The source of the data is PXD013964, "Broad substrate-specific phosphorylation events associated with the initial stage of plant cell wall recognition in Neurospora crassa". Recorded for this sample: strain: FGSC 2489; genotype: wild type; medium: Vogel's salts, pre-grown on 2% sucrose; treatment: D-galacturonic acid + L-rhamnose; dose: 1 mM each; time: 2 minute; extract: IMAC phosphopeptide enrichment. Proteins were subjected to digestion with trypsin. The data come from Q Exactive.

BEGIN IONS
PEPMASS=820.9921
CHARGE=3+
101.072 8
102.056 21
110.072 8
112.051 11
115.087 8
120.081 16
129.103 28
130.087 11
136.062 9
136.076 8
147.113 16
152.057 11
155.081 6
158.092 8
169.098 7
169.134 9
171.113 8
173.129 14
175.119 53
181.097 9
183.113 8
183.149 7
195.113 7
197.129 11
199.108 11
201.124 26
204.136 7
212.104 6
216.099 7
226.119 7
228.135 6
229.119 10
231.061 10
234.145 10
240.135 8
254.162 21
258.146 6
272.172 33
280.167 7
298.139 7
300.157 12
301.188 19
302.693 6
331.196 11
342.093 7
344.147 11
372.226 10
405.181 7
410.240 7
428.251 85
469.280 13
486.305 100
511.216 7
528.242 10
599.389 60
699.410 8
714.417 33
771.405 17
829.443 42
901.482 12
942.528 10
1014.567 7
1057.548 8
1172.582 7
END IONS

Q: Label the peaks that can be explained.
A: 175.119 y1 | 486.305 y4 | 599.389 y5 | 714.417 y6 | 829.443 y7 | 942.528 y8 | 1057.548 y9 | 1172.582 y10 | 201.124 b2 | 258.146 b3 | 405.181 b4 | 158.092 y1-17 | 372.226 y3-17 | 469.280 y4-17 | 183.113 b2-18 | 240.135 b3-18 | 173.129 a2 | 171.113 int PT-28 | 181.097 int PT-18 | 199.108 int PT | 229.119 int DL | 231.061 int DD | 344.147 int DDL | 102.056 imm E

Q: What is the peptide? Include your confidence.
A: VTGM(+15.99)DS(+79.97)EDDNEDDLDDLPTLR, 99%

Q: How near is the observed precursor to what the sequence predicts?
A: The computed m/z is 820.9914; the error is therefore +0.9 ppm.

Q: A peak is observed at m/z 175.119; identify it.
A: The peak at m/z 175.119 is y1: the last residue (R), charge 1+.